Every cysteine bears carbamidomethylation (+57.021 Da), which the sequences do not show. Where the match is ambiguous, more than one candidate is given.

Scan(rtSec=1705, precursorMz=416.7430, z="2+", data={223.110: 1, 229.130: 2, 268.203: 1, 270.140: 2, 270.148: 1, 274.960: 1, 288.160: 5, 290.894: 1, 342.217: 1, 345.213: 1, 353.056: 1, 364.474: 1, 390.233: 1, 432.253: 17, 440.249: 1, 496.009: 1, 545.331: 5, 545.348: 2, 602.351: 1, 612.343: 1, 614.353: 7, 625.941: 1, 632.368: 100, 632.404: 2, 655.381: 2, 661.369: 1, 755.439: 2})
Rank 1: TVSISPTK
ID confidence: 0.90
Competing matches: SISISVAR 0.05
The evidence is split between these peptides.
PTMs: none; Formula: C36H65N9O13; Explained intensity: 83%; Backbone bonds with an ion: 4 of 7; Protein: Fibrous sheath CABYR-binding protein (FSCB, Q2T9N0)
Peak annotations (top candidate):
* 270.148 = b3-H2O
* 288.160 = b3
* 345.213 = y3
* 432.253 = y4
* 545.331 = y5
* 614.353 = y6-H2O
* 632.368 = y6

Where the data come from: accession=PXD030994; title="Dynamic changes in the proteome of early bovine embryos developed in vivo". The sample analysed here came from Bos taurus. Proteolytic enzyme: trypsin. Spectra were acquired on timsTOF Pro.